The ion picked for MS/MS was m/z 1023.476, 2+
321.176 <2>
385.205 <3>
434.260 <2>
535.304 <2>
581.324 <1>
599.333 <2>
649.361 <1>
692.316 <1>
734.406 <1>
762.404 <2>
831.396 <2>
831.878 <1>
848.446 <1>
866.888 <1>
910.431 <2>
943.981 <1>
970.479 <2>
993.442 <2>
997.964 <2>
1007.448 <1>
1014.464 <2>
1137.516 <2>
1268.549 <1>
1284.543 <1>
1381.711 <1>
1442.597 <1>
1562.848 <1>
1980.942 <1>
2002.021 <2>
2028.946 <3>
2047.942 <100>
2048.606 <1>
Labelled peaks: y(3) (321.176) | b(4) (385.205) | y(4) (434.260) | y(5) (535.304) | b(5)-H2O (581.324) | b(5) (599.333) | y(7) (734.406) | b(6) (762.404) | y(8) (848.446) | y(14)++ (866.888) | prec-H2O++ (1014.464) | y(10) (1137.516) | y(11) (1284.543)
Interpretation: AELAK(hib)YM(ox)C(cam)ENQATISSK
Estimated confidence: 90%
Monoisotopic mass: 2044.9445 Da
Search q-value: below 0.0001
Protein: Albumin (Alb, P07724)
Position in protein: 282-298
Neutral mass: 2044.937 Da
Stretches of unproven order: A1-L3, C8-E9, Q11-A12, S15-K17

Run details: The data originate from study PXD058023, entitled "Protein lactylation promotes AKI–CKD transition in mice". The biological material was derived from Mus musculus. Conditions of this sample: material: kidney. The peptides result from digestion with trypsin. Measurements were performed with timsTOF Pro as the instrument. Fragment peaks have been charge-reduced to 1+ wherever their charge could be determined.